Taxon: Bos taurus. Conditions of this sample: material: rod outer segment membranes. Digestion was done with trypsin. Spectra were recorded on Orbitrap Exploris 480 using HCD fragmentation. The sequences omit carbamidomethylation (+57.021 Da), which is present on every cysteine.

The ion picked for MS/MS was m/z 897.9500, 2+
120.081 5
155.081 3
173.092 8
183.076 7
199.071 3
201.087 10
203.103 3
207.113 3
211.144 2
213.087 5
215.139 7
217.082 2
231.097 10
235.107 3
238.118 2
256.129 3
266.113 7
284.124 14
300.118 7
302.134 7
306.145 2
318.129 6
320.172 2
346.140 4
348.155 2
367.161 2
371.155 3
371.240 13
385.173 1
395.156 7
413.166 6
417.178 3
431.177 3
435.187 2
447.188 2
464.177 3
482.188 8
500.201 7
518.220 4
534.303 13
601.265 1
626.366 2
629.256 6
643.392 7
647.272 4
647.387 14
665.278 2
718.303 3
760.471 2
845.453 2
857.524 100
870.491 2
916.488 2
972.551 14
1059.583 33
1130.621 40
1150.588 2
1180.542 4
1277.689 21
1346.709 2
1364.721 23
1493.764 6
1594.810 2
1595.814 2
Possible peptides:
1. EATESFASDPILYRPV (prob. 0.99)
Molecular formula: C81H123N19O27 | Calculated monoisotopic mass: 1793.8836 Da | Error: +1.0 ppm | Intensity explained: 86% | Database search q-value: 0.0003 | Termini: one end was not made by the enzyme | Order not fixed by the main ion series: E1-A2, P15-V16
Ions assigned: imm. F (120.081); a2 (173.092); b2-18 (183.076); int(ES-18) (199.071); b2 (201.087); int(TE-28) (203.103); int(SF-28) (207.113); int(PI) (211.144); int(DP) (213.087); y2 (215.139); int(ES) (217.082); int(TE) (231.097); int(SF) (235.107); b3-18 (284.124); int(SDP) (300.118); b3 (302.134); int(SFA) (306.145); int(TES) (318.129); int(YR) (320.172); int(ASDP) (371.155); y3 (371.240); b4-18 (413.166); b4 (431.177); int(ESFA) (435.187); b5-18 (500.201); y4 (534.303); int(PILYR) (643.392); b6-18 (647.272); y5 (647.387); b6 (665.278); b7-18 (718.303); y6 (760.471); y7 (857.524); y8 (972.551); y9 (1059.583); y10 (1130.621); y11 (1277.689); y12-18 (1346.709); y12 (1364.721); y13 (1493.764); y14 (1594.810); y14 13C (1595.814)